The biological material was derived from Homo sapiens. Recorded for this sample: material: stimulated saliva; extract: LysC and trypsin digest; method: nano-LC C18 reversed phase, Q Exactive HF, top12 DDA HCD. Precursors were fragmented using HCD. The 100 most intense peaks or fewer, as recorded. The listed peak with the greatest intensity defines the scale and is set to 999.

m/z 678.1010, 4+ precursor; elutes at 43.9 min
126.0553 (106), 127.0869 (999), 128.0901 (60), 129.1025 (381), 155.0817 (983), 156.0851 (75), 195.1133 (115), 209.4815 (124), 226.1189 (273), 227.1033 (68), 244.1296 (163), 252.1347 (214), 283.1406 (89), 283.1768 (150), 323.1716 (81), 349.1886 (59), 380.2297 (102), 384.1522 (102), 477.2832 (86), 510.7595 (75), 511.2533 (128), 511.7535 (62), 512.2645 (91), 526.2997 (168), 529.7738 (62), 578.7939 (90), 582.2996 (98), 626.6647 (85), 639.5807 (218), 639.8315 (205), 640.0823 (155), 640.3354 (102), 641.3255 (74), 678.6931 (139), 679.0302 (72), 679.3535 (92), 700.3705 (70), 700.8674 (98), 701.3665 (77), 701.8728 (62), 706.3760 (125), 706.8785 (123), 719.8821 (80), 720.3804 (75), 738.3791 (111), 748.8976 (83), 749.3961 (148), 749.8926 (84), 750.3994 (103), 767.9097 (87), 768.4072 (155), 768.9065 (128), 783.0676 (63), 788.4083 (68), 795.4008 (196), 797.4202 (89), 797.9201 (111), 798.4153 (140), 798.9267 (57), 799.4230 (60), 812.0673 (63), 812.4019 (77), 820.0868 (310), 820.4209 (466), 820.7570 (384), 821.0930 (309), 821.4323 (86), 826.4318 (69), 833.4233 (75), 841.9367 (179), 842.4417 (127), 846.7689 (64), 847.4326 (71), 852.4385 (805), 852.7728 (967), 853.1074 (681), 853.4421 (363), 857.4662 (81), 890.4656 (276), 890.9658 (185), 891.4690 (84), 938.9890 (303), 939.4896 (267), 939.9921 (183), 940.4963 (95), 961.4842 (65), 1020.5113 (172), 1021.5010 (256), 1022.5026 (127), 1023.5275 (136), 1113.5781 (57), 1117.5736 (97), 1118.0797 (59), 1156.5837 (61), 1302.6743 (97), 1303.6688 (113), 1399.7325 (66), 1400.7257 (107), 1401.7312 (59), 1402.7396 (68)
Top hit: GPPPQGGNKPQGPPPPGKPQ[Deamidated]GPPPQGDK (good)
Modifications: deamidation on Q20
Molecular formula: C120H185N35O37
Calculated monoisotopic mass: 2708.3671 Da
Error: +2.9 ppm
Matched intensity: 76%
Bonds covered: 14 of 27
Neutral mass: 2708.375 Da
Assigned peaks:
| m/z | ion |
|---|---|
| 127.09 | a2 |
| 155.08 | b2 |
| 852.77 | y26^3+ 13C |
| 852.44 | y26^3+ |
| 853.11 | y26^3+ 13C2 |
| 820.42 | y25^3+ 13C |
| 820.76 | y25^3+ 13C2 |
| 129.10 | y1-H2O |
| 853.44 | y26^3+ 13C3 |
| 820.09 | y25^3+ |
| 821.09 | y25^3+ 13C3 |
| 938.99 | y19^2+ |
| 890.47 | y18^2+ |
| 226.12 | int(PQ) |
| 939.49 | y19^2+ 13C |
| 1021.50 | y10 |
| 639.58 | y26^4+ |
| 252.13 | b3 |
| 639.83 | y26^4+ 13C |
| 795.40 | y8 |
| 890.97 | y18^2+ 13C |
| 939.99 | y19^2+ 13C2 |
| 244.13 | y2-H2O |
| 640.08 | y26^4+ 13C2 |
| 283.18 | int(PGK) |
| 749.40 | y15^2+ |
| 798.42 | y16^2+ 13C |
| 511.25 | y10^2+ |
| 1022.50 | y10 13C |
| 195.11 | int(PP) |
| 1303.67 | y13 |
| 738.38 | y7 |
| 797.92 | y16^2+ |
| 1400.73 | y14 |
| 750.40 | y15^2+ 13C2 |
| 380.23 | int(PPGK) |
| 640.34 | y26^4+ 13C3 |
| 700.87 | y14^2+ |
| 582.30 | int(PQGGNK) |
| 940.50 | y19^2+ 13C3 |
| 283.14 | int(PQG) |
| 477.28 | int(PPPGK) |
| 891.47 | y18^2+ 13C2 |
| 749.89 | y15^2+ 13C |
| 323.17 | int(PPQ) |
| 701.37 | y14^2+ 13C |
| 156.09 | b2 13C |
| 833.42 | b9 |
| 641.33 | y6 |
| 826.43 | y17^2+ |
| 227.10 | int(PQ[Deamidated]) |
| 1402.74 | y14 13C2 |
| 529.77 | b11^2+ |
| 701.87 | y14^2+ 13C2 |
| 511.75 | y10^2+ 13C |
| 128.09 | a2 13C |
| 1401.73 | y14 13C |
| 349.19 | b4 |